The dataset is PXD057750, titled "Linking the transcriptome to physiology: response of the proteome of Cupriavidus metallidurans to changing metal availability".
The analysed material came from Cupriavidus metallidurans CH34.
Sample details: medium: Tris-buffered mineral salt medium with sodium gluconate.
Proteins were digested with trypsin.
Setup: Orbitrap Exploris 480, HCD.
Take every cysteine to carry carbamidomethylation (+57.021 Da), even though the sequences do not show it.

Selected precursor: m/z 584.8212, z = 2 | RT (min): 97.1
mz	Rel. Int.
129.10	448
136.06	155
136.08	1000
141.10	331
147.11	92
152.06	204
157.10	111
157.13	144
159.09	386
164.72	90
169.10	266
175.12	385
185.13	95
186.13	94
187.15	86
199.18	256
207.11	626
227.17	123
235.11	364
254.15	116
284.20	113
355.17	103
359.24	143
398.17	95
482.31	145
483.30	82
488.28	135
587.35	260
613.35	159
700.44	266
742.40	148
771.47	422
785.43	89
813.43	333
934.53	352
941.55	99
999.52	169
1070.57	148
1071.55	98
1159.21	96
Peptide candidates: {"AYYALVEALR": "very strong, 99%"}
Mods: none | Formula: C55H85N13O15 | Theoretical neutral mass: 1167.6288 Da | Precursor mass error: -0.8 ppm | Matched intensity: 50% | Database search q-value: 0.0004 | Termini: one end was not made by the enzyme | Stretches of unproven order: A1-Y2, A8-L9
Annotation:
136.08  imm(Y)
207.11  a2
771.47  y7
175.12  y1
235.11  b2
934.53  y8
700.44  y6
587.35  y5
157.13  internal AL-CO
359.24  y3
488.28  y4
284.20  internal ALV
398.17  b3
185.13  internal AL